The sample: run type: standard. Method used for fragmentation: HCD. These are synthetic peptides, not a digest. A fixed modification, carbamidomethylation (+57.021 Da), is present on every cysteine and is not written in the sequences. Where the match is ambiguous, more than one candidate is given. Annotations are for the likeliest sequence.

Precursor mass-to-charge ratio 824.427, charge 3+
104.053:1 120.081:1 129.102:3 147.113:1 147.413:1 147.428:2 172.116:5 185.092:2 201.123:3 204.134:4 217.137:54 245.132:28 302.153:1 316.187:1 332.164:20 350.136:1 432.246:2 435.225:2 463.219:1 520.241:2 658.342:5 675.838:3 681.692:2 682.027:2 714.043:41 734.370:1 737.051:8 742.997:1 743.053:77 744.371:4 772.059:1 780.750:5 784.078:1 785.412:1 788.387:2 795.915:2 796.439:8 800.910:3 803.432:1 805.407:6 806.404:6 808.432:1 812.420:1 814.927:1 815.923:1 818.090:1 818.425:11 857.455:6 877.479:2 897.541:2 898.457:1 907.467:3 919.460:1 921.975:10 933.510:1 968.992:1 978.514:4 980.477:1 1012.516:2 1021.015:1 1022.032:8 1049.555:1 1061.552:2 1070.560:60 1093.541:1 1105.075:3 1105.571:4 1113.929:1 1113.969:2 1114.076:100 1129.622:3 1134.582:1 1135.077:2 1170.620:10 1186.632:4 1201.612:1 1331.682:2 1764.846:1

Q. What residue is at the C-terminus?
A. Lysine, i.e. K.

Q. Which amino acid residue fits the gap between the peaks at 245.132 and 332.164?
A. Measured gap 87.032 versus residue mass 87.032: a match to serine (S).

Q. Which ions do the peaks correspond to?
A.
147.11 y1 +K
204.13 y2 +G
432.25 y4 +VE
658.34 y6 +PE
805.41 y7 +F
933.51 y8 +K
1093.54 y9 +C
675.84 y12 2+ +SGL
744.37 y13 2+ +H
800.91 y14 2+ +L
857.46 y15 2+ +L
921.98 y16 2+ +E
978.51 y17 2+ +L
1022.03 y18 2+ +S
1070.56 y19 2+ +P
714.04 y19 3+
1114.08 y20 2+ +S
743.05 y20 3+
1170.62 y21 2+ +I
780.75 y21 3+
245.13 b2 +MI
332.16 b3 +S
907.47 b16 2+
1134.58 b20 2+
129.10 y1-H2O
788.39 y7-NH3
1105.08 y20-H2O 2+
1105.57 y20-NH3 2+
898.46 b16-H2O 2+
217.14 a2
818.43 parent-H2O 3+
185.09 int. SP
201.12 int. IS
104.05 imm M
120.08 imm F
806.40 y7 M+1
1135.08 b20 2+ M+1

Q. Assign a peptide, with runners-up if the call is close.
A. {"MISPSLELLHSGLCKFPEVEGK": 0.99}